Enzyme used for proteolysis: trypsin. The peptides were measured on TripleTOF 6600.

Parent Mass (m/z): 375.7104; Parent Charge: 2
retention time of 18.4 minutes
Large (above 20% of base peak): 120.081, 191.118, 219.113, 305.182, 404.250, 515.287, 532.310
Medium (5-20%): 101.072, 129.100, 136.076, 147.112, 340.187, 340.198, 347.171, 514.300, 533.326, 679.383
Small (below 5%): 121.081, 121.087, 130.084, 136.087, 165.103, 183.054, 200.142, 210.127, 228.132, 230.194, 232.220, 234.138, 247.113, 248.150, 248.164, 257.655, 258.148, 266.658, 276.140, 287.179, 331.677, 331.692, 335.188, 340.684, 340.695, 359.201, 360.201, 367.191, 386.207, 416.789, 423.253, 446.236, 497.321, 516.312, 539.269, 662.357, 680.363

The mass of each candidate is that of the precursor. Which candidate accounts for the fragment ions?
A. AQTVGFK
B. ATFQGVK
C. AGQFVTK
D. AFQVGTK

(D)
Looking at matched b and y ions, we get 3 for A, 3 for B, 4 for C and 11 for D.

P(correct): 99%
Assigned peaks: 191.118 = a2, 532.310 = y5, 120.081 = imm F, 219.113 = b2, 515.287 = y5-NH3, 404.250 = y4, 305.182 = y3, 514.300 = y5-H2O, 679.383 = y6, 347.171 = b3, 101.072 = imm Q, 340.198 = y6(2+), 129.100 = y1-H2O, 147.112 = y1, 130.084 = y1-NH3, 248.164 = y2, 276.140 = int. FQ, 386.207 = int. QVGT, 266.658 = y5(2+), 121.087 = imm F iso1, 331.677 = y6-NH3(2+), 340.695 = y6(2+) iso1, 446.236 = b4, 200.142 = int. QV-CO, 228.132 = int. QV, 257.655 = y5-H2O(2+), 258.148 = y5-NH3(2+), 662.357 = y6-NH3